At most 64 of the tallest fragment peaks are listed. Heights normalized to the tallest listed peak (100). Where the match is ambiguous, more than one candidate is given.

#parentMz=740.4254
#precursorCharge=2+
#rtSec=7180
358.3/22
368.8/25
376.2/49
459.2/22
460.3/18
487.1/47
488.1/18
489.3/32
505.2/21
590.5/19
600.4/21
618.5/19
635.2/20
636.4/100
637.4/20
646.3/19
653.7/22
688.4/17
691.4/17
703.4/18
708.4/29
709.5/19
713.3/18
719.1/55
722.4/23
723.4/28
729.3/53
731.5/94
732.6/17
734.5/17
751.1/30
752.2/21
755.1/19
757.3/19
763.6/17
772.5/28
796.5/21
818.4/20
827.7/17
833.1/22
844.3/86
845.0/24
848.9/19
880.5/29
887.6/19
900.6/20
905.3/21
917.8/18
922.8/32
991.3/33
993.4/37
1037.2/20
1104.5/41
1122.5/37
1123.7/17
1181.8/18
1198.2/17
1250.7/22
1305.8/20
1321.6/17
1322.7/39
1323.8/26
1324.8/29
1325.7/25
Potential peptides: {"[TMT6plex]-QELEDFIK[TMT6plex]": 0.99}
Modified residues: a TMT 6/10/11-plex tag on the N-terminus and a TMT 6/10/11-plex tag on K8 | Calculated mass: 1478.8386 Da | Mass error: -1.6 ppm | Share of listed intensity explained: 43% | Cleavages seen: 7 of 7 | Organism: Homo sapiens | Neutral mass: 1478.836 Da | Residues the ladder does not order: none
Matched peaks: {"358.3": "b1 or y1-H2O", "376.2": "y1", "459.2": "a2", "487.1": "b2", "488.1": "b2 M+1", "489.3": "y2", "600.4": "b3", "636.4": "y3", "637.4": "y3 M+1", "729.3": "b4", "731.5": "prec-H2O++", "844.3": "b5", "880.5": "y5", "991.3": "b6", "993.4": "y6", "1104.5": "b7", "1122.5": "y7", "1123.7": "y7 M+1"}

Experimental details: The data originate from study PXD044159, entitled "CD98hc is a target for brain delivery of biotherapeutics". The material is from Homo sapiens. Proteins were cut into peptides with trypsin. Spectra were recorded on Orbitrap Fusion using CID fragmentation. Fragment tolerance: 0.5 m/z.